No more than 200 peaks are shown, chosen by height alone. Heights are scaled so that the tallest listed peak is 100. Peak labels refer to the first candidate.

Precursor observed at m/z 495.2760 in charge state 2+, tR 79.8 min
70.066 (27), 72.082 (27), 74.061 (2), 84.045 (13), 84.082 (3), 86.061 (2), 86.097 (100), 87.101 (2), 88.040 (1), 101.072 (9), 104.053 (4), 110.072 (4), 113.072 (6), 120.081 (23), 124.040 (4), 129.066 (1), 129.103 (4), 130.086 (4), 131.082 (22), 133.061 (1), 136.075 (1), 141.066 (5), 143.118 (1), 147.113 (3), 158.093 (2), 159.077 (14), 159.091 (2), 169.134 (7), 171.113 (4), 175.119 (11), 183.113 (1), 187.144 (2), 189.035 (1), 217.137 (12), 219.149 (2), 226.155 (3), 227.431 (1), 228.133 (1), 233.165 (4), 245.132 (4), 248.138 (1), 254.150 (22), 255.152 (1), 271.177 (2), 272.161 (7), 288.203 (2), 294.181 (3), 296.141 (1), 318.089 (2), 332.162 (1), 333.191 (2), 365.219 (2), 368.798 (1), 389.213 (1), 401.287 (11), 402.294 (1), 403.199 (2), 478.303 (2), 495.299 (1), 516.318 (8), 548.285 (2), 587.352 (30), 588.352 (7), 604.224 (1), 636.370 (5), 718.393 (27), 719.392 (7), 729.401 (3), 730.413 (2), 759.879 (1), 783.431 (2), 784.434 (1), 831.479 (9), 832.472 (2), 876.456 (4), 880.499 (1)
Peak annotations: y1 = 175.12; y2 = 288.20; y3 = 401.29; y4 = 516.32; y5 = 587.35; y5^2 = 294.18; y6 = 718.39; y7 = 831.48; b2 = 159.08; b3 = 272.16; b4 = 403.20; y1-NH3 = 158.09; y2-NH3 = 271.18; b2-H2O = 141.07; b3-H2O = 254.15; a2 = 131.08; internal-LM-CO = 217.14; internal-LM = 245.13; imm T = 74.06; imm L/I = 86.10; imm D = 88.04; imm M = 104.05; imm L/I isotope = 87.10; b3-H2O isotope = 255.15; y3 isotope = 402.29; y5 isotope = 588.35; y6 isotope = 719.39
Sequences that fit: {"GTLMADILR": "secure"}
Modified residues: none; Elemental formula: C42H76N12O13S; Calculated mass: 988.5376 Da; Backbone bonds with an ion: 7 of 8; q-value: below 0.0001; Observed mass: 988.537 Da; Order not shown by the fragments: G1-T2
Probably mixed in: SASDDQPFSALAFK [z=3] - y1 = 147.11; y3 = 365.22; y4 = 478.30; b6 = 604.22; y6 = 636.37; y8 = 880.50

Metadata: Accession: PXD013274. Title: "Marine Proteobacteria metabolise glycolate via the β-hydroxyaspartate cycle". The sample comes from Paracoccus denitrificans PD1222. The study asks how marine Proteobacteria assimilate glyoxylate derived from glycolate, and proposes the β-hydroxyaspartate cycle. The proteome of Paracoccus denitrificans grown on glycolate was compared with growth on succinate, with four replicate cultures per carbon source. The sample: strain: PD1222; material: cells; time: mid-exponential phase; extract: SDS lysate, tryptic peptides (SP3). Digestion of the proteins employed trypsin. Data acquired on Q Exactive.